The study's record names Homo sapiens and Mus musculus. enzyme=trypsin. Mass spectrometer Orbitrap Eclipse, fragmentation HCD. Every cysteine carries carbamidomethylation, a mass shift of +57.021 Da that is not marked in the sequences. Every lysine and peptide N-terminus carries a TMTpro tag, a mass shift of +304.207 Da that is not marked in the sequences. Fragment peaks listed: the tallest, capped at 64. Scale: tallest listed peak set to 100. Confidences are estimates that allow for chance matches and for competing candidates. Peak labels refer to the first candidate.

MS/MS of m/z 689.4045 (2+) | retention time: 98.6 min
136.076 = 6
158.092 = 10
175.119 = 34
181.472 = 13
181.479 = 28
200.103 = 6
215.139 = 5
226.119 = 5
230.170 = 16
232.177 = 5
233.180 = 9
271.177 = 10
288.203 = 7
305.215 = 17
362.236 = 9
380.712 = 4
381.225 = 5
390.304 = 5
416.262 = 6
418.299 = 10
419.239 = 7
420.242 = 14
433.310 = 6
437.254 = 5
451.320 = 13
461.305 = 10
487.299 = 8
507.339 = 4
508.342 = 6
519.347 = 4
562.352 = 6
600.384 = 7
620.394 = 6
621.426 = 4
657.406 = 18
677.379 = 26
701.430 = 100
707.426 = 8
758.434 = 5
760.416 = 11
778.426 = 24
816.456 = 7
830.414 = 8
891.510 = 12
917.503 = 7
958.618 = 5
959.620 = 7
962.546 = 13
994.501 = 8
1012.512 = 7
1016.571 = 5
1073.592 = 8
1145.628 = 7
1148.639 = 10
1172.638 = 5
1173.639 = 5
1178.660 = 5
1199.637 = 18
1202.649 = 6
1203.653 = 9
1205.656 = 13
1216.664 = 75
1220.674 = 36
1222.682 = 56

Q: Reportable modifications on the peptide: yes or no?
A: No, none.

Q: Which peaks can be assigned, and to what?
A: 175.119 y1 +R | 288.203 y2 +I | 416.262 y3 +Q | 487.299 y4 +A | 600.384 y5 +L | 701.430 y6 +T | 816.456 y7 +D | 917.503 y8 +T | 1016.571 y9 +V | 362.236 b1 +G | 461.305 b2 +V | 562.352 b3 +T | 677.379 b4 +D | 778.426 b5 +T | 891.510 b6 +L | 962.546 b7 +A | 158.092 y1-NH3 | 271.177 y2-NH3 | 760.416 b5-H2O | 433.310 a2 | 305.215 tag ion

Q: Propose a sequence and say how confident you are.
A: GVTDTLAQIR (0.99)

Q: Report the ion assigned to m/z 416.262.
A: What appears at m/z 416.262 is y3, namely the last 3 residues (QIR), charge 1+.

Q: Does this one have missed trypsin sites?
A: Zero.